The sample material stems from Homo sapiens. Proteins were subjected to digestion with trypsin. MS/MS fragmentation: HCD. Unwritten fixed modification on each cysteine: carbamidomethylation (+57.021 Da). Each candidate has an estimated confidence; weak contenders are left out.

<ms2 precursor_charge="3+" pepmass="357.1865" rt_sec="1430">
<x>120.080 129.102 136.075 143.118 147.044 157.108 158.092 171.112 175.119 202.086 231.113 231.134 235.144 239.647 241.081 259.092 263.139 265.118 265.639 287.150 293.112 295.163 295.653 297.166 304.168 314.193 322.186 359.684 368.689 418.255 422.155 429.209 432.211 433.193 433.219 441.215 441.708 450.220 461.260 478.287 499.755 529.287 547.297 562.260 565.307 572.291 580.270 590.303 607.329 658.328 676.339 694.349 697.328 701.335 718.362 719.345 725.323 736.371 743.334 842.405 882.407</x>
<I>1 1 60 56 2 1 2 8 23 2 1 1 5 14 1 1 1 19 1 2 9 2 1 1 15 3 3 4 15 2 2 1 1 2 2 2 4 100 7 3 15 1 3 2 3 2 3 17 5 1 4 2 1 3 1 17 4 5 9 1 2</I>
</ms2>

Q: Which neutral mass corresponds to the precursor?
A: M = (m/z − 1.00728) × 3 = 1068.538 Da.

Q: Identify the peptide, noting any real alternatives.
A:
1. AVYEEFRR: 0.99

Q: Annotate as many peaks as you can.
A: 175.119 [y1], 478.287 [y3], 239.647 [y3(2+)], 607.329 [y4], 304.168 [y4(2+)], 736.371 [y5], 368.689 [y5(2+)], 450.220 [y6(2+)], 499.755 [y7(2+)], 171.112 [b2], 157.108 [y1-H2O], 158.092 [y1-NH3], 314.193 [y2-NH3], 461.260 [y3-NH3], 231.134 [y3-NH3(2+)], 590.303 [y4-NH3], 295.163 [y4-H2O(2+)], 295.653 [y4-NH3(2+)], 718.362 [y5-H2O], 719.345 [y5-NH3], 359.684 [y5-H2O(2+)], 882.407 [y6-NH3], 441.215 [y6-H2O(2+)], 441.708 [y6-NH3(2+)], 143.118 [a2], 235.144 [int VY-CO], 241.081 [int EE-H2O], 259.092 [int EE], 263.139 [int VY], 265.118 [int YE-CO], 293.112 [int YE], 422.155 [int YEE], 433.219 [int EFR], 562.260 [int EEFR], 120.080 [imm. F], 136.075 [imm. Y]

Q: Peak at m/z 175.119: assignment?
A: The signal at m/z 175.119 corresponds to y1, namely the last residue (R), charge 1+.

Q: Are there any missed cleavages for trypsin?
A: 1 (after R7).

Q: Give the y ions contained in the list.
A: y1, y3, y4, y5, y6 and y7.